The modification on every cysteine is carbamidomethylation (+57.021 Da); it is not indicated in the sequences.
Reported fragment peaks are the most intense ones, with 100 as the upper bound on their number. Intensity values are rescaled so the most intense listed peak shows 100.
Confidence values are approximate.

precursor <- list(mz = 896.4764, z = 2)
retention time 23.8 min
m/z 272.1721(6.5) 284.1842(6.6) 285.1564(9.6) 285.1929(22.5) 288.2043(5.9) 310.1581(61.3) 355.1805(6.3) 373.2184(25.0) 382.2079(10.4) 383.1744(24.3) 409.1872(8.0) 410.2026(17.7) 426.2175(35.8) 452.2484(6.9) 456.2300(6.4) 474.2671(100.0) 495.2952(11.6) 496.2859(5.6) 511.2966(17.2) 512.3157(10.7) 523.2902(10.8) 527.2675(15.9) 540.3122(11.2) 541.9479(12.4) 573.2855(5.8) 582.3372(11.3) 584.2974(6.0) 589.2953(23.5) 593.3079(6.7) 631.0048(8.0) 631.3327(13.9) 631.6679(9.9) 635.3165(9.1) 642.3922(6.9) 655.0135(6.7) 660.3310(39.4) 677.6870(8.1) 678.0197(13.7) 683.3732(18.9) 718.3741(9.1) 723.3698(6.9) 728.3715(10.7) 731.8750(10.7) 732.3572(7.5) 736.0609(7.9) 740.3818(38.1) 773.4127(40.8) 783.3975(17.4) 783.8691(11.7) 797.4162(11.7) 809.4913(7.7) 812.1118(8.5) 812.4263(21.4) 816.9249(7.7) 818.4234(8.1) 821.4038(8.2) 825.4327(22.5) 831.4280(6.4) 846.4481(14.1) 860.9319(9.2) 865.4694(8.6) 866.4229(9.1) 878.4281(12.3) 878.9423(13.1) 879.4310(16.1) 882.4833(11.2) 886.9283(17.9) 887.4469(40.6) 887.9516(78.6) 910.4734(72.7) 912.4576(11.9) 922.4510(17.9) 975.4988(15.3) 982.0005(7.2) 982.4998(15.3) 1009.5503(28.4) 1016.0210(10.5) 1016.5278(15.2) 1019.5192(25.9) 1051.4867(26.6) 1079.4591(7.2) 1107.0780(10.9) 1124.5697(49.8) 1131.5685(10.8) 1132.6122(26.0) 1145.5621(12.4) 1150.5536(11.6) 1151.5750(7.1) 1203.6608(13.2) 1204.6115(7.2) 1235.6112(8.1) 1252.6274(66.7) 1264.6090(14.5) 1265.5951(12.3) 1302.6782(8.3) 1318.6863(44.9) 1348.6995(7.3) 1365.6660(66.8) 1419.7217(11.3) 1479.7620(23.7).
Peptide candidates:
1. AAGLNLQDVHLADTPTR, 90%
Mods: none
Monoisotopic mass: 1790.9275 Da
Mass error: +6.0 ppm
Share of listed intensity explained: 47%
Backbone bonds with an ion: 11 of 16
Precursor neutral mass: 1790.938 Da
Stretches of unproven order: G3-L4, N5-L6, P15-R17
Ions assigned:
- 285.16: internal-GLN
- 373.22: y3
- 410.20: b5-NH3
- 474.27: y4
- 512.32: a6
- 523.29: b6-NH3
- 540.31: b6
- 589.30: y5
- 660.33: y6
- 731.88: y13-NH3++
- 740.38: y13++
- 773.41: y7
- 783.40: b8
- 816.92: y15-NH3++
- 825.43: y15++
- 887.95: prec-NH3++
- 910.47: y8
- 1009.55: y9
- 1019.52: b10
- 1124.57: y10
- 1132.61: b11
- 1203.66: b12
- 1235.61: y11-NH3
- 1252.63: y11
- 1318.69: b13
- 1348.70: y12-NH3
- 1419.72: b14
- 1479.76: y13

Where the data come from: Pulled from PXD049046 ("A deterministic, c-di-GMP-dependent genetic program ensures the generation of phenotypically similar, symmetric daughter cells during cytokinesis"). Taxon: Myxococcus xanthus. Proteins were digested with trypsin. Setup: Orbitrap Exploris 480, HCD.